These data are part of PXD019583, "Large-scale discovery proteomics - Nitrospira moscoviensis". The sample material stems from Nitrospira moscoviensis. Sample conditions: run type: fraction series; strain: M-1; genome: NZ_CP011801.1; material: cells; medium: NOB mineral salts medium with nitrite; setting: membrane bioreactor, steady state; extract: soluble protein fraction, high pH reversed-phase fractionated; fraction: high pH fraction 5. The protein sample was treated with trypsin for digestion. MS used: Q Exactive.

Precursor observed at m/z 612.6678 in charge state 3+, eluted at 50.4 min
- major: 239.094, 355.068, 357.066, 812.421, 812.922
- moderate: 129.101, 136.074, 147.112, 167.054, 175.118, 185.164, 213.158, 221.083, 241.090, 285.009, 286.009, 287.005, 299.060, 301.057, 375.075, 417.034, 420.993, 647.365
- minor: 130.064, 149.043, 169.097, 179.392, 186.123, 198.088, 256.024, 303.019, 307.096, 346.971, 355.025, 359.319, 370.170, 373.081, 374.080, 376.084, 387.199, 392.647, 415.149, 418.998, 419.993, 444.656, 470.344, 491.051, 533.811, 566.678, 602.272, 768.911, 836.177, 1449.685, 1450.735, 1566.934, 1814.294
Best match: VISNEEVARPLGLAPDR
Est. probability: 90%
Modified residues: none | Elemental formula: C79H134N24O26 | Monoisotopic mass: 1834.9901 Da | From protein: 3-oxoacyl-[acyl-carrier-protein] synthase 3 (fabH, A0A0K2G958) | Position in protein: 17-33 | Taxon: Nitrospira moscoviensis | Order not fixed by the main ion series: V1-I2, N4-E5, E6-A14, P15-D16
Assignments: 175.12 y1+, 185.16 a2+, 213.16 b2+, 370.17 y3-NH3+, 387.20 y3+, 647.37 y12++, 768.91 y14++, 812.42 y15++, 812.92 y15++ iso1